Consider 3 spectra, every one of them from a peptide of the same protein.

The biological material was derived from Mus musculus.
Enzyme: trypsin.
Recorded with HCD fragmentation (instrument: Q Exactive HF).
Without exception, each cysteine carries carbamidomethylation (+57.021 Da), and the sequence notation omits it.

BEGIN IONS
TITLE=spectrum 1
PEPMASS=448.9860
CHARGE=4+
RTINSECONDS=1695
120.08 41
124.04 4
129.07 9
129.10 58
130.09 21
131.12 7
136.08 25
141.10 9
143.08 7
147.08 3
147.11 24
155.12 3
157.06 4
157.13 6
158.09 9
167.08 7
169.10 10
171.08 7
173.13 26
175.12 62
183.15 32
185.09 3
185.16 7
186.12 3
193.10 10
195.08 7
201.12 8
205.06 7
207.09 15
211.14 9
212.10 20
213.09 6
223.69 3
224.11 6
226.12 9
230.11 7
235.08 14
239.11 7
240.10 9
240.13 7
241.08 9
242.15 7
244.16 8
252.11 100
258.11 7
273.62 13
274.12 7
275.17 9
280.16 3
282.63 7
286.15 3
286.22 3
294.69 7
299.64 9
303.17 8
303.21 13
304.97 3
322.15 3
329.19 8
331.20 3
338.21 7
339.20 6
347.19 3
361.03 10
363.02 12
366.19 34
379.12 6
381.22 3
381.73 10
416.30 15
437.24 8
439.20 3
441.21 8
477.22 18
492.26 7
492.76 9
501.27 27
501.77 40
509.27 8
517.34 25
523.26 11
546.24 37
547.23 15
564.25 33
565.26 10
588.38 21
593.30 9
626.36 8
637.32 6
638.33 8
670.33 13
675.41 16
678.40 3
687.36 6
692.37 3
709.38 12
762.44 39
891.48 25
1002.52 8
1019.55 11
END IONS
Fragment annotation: 175.12 [y1 +R] | 303.21 [y2 +K] | 416.30 [y3 +L] | 517.34 [y4 +T] | 588.38 [y5 +A] | 294.69 [y5^2+] | 675.41 [y6 +S] | 338.21 [y6^2+] | 762.44 [y7 +S] | 381.73 [y7^2+] | 891.48 [y8 +E] | 1019.55 [y9 +Q] | 252.11 [b2 +HN] | 477.22 [b4 +PQ] | 239.11 [b4^2+] | 564.25 [b5 +S] | 282.63 [b5^2+] | 158.09 [y1-NH3] | 437.24 [y8-H2O^2+] | 1002.52 [y9-NH3] | 501.27 [y9-H2O^2+] | 501.77 [y9-NH3^2+] | 235.08 [b2-NH3] | 546.24 [b5-H2O] | 273.62 [b5-H2O^2+] | 322.15 [b6-H2O^2+] | 224.11 [a2] | 167.08 [internal SP-H2O] | 183.15 [internal PL-CO] | 185.09 [internal SP] | 211.14 [internal PL] | 212.10 [internal NP] | 226.12 [internal PQ] | 230.11 [internal QE-CO] | 240.10 [internal QE-H2O] | 242.15 [internal LQ] | 258.11 [internal QE] | 339.20 [internal PLQ]
Putative peptide: HNPQSPLQESSATLKR
Est. probability: 99%
Other candidates: -

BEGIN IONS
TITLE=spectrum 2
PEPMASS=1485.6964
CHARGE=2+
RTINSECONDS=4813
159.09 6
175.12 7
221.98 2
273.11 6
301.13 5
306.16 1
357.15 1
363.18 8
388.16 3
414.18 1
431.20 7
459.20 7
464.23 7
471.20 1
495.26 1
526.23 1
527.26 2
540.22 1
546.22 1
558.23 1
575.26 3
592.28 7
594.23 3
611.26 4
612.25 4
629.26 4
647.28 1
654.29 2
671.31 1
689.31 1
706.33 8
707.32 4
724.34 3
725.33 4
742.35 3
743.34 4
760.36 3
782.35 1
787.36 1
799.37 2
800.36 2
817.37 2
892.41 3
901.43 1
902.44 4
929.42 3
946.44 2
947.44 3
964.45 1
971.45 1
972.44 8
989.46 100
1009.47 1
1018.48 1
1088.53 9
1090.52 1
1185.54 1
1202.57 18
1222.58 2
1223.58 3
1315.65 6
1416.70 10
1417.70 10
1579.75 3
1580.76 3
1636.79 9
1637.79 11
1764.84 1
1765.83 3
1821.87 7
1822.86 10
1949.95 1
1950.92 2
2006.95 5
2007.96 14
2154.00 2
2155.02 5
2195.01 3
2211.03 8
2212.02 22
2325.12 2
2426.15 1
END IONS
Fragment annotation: 175.12 [y1 +R] | 306.16 [y2 +M] | 363.18 [y3 +G] | 464.23 [y4 +T] | 592.28 [y5 +Q] | 706.33 [y6 +N] | 892.41 [y7 +W] | 989.46 [y8 +P] | 1088.53 [y9 +V] | 1202.57 [y10 +N] | 1315.65 [y11 +I] | 1416.70 [y12 +T] | 1579.75 [y13 +Y] | 1636.79 [y14 +G] | 1764.84 [y15 +Q] | 1821.87 [y16 +G] | 1949.95 [y17 +Q] | 2006.95 [y18 +G] | 2154.00 [y19 +F] | 2211.03 [y20 +G] | 273.11 [b3 +ASN] | 459.20 [b4 +W] | 546.22 [b5 +S] | 647.28 [b6 +T] | 760.36 [b7 +I] | 817.37 [b8 +G] | 964.45 [b9 +F] | 575.26 [y5-NH3] | 689.31 [y6-NH3] | 971.45 [y8-H2O] | 972.44 [y8-NH3] | 1185.54 [y10-NH3] | 902.44 [y16-H2O^2+] | 629.26 [b6-H2O] | 742.35 [b7-H2O] | 743.34 [b7-NH3] | 799.37 [b8-H2O] | 800.36 [b8-NH3] | 946.44 [b9-H2O] | 947.44 [b9-NH3] | 431.20 [a4] | 301.13 [internal NW] | 388.16 [internal SNW] | 526.23 [internal PWNQ] | 159.09 [imm(W)] | 1417.70 [y12 iso1] | 1580.76 [y13 iso1] | 1637.79 [y14 iso1] | 1822.86 [y16 iso1] | 2155.02 [y19 iso1]
Putative peptide: ASNWSTIGFGQGQGYTINVPWNQTGMR
Est. probability: 99%
Other candidates: -

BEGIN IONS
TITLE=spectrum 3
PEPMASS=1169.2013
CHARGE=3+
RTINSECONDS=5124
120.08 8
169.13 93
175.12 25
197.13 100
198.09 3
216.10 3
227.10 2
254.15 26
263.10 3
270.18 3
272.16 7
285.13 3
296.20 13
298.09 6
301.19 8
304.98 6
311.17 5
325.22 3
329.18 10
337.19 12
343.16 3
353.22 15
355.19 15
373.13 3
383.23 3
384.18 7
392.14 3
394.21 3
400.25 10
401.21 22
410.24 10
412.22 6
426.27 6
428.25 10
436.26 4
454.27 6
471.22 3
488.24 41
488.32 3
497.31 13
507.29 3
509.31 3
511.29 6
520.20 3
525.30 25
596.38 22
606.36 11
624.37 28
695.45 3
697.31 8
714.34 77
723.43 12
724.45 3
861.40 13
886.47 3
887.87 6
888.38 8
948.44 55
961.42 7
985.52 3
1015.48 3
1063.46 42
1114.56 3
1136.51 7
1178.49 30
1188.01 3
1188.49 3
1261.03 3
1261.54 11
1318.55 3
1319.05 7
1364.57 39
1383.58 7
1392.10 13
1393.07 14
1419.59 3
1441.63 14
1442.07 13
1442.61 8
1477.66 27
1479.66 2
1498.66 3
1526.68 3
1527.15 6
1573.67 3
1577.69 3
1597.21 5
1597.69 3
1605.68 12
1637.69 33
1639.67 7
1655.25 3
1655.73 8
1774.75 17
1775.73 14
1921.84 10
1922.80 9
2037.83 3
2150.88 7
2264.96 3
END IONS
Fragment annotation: 175.12 [y1 +R] | 401.21 [y3 +PE] | 488.24 [y4 +S] | 714.34 [y6 +PE] | 861.40 [y7 +F] | 948.44 [y8 +S] | 1063.46 [y9 +D] | 1178.49 [y10 +D] | 1364.57 [y11 +W] | 1477.66 [y12 +L] | 1637.69 [y13 +C] | 1774.75 [y14 +H] | 887.87 [y14^2+] | 961.42 [y15^2+ +F] | 2150.88 [y17 +ND] | 1261.03 [y20^2+ +EQL] | 1318.55 [y21^2+ +D] | 1392.10 [y22^2+ +F] | 1441.63 [y23^2+ +V] | 1526.68 [y25^2+ +GL] | 1605.68 [y27^2+ +GT] | 1655.25 [y28^2+ +V] | 197.13 [b2 +VP] | 296.20 [b3 +V] | 353.22 [b4 +G] | 454.27 [b5 +T] | 511.29 [b6 +G] | 624.37 [b7 +L] | 723.43 [b8 +V] | 985.52 [b10 +FD] | 1114.56 [b11 +E] | 384.18 [y3-NH3] | 471.22 [y4-NH3] | 697.31 [y6-NH3] | 1188.01 [y19-NH3^2+] | 1383.58 [y22-NH3^2+] | 1597.21 [y27-NH3^2+] | 436.26 [b5-H2O] | 606.36 [b7-H2O] | 169.13 [a2] | 325.22 [a4] | 426.27 [a5] | 596.38 [a7] | 198.09 [internal GTG-H2O] | 216.10 [internal GTG] | 227.10 [internal PE] | 254.15 [internal PVG] | 263.10 [internal FD] | 270.18 [internal GLV] | 272.16 [internal TGL] | 285.13 [internal FH] | 298.09 [internal HC] | 329.18 [internal GTGL] | 343.16 [internal LND] | 355.19 [internal PVGT] | 373.13 [internal DEQ] | 392.14 [internal FDE] | 412.22 [internal PVGTG] | 520.20 [internal FDEQ] | 525.30 [internal PVGTGL] | 120.08 [imm(F)] | 888.38 [y14^2+ iso1] | 1319.05 [y21^2+ iso1]
Putative peptide: VPVGTGLVFDEQLNDFHCLWDDSFPESPER
Est. probability: 99%
Other candidates: -

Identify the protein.
Protein deacetylase HDAC6 (Hdac6, Q9Z2V5).

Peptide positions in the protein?
HNPQSPLQESSATLKR (17-32), VPVGTGLVFDEQLNDFHCLWDDSFPESPER (81-110), ASNWSTIGFGQGQGYTINVPWNQTGMR (288-314).

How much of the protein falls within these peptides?
73/1149 residues (6%).